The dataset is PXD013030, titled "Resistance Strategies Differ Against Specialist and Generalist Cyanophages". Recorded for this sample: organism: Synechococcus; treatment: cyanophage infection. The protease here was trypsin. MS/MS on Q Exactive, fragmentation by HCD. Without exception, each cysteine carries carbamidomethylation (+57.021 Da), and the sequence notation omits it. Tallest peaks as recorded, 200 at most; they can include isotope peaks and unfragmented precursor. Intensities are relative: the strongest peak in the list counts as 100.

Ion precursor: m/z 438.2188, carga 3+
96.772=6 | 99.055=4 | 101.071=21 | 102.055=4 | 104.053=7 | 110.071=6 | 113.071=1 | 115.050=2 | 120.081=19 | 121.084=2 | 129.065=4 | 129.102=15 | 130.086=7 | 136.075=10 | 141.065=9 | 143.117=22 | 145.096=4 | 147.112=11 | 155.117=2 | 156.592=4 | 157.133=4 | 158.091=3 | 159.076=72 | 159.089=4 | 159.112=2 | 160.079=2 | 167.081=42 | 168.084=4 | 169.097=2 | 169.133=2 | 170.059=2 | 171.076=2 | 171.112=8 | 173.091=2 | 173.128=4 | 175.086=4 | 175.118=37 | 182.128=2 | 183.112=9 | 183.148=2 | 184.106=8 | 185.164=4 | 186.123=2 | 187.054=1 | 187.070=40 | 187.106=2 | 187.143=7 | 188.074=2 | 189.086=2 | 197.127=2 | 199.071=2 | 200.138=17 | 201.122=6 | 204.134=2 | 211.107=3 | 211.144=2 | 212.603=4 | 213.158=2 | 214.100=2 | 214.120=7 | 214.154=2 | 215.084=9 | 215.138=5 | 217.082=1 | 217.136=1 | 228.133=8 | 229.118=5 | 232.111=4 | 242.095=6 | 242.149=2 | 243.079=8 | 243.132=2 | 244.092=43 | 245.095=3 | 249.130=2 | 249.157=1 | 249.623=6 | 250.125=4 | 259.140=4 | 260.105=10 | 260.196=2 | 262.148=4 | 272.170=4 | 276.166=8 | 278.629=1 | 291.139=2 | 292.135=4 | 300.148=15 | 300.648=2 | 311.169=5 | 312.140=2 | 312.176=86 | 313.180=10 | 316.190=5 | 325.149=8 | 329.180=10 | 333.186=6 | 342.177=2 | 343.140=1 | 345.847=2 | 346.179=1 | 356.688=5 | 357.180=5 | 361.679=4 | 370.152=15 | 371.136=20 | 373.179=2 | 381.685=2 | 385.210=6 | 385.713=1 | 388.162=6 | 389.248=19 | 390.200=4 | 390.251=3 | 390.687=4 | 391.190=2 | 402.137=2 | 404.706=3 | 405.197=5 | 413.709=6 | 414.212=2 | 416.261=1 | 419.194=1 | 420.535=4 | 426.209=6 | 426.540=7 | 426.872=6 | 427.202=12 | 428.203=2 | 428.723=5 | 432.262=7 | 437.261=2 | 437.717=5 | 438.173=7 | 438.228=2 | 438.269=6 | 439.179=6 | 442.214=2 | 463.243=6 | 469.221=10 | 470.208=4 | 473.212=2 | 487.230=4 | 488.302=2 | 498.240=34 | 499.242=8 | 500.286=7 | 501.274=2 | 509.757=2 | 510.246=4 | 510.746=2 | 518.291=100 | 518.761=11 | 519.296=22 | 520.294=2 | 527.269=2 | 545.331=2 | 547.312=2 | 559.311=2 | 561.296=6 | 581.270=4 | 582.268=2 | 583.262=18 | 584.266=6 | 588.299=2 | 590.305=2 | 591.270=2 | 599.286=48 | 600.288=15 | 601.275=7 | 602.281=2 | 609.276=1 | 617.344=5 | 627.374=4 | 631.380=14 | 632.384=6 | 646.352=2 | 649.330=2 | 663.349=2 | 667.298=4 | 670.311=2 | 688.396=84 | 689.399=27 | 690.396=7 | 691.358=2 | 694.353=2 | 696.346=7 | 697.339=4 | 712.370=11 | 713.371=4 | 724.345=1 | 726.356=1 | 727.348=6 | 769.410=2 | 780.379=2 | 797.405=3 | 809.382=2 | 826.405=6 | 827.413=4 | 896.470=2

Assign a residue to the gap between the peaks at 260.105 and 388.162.
The residue matching the gap of 128.057 is glutamine (Q), residue mass 128.059.

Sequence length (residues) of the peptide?
Peptide length = 11 residues.

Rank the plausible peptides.
QMQVNLTADHR - very strong, 99%

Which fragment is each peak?
175.118 is y1; 312.176 is y2; 156.592 is y2²⁺; 427.202 is y3; 498.240 is y4; 249.623 is y4²⁺; 599.286 is y5; 300.148 is y5²⁺; 712.370 is y6; 356.688 is y6²⁺; 826.405 is y7; 413.709 is y7²⁺; 463.243 is y8²⁺; 527.269 is y9²⁺; 260.105 is b2; 388.162 is b3; 487.230 is b4; 601.275 is b5; 158.091 is y1-NH3; 581.270 is y5-H2O; 291.139 is y5-H2O²⁺; 694.353 is y6-H2O; 809.382 is y7-NH3; 404.706 is y7-H2O²⁺; 405.197 is y7-NH3²⁺; 518.761 is y9-NH3²⁺; 242.095 is b2-H2O; 243.079 is b2-NH3; 370.152 is b3-H2O; 371.136 is b3-NH3; 469.221 is b4-H2O; 470.208 is b4-NH3; 583.262 is b5-H2O; 696.346 is b6-H2O; 101.071 is a1; 232.111 is a2; 311.169 is internal NLT-H2O; 329.180 is internal NLT; 342.177 is internal QVN; 473.212 is internal MQVN; 104.053 is imm(M); 110.071 is imm(H); 250.125 is y4²⁺ isotope; 300.648 is y5²⁺ isotope; 313.180 is y2 isotope; 414.212 is y7²⁺ isotope; 428.203 is y3 isotope; 499.242 is y4 isotope; 584.266 is b5-H2O isotope; 600.288 is y5 isotope; 602.281 is b5 isotope; 713.371 is y6 isotope; 827.413 is y7 isotope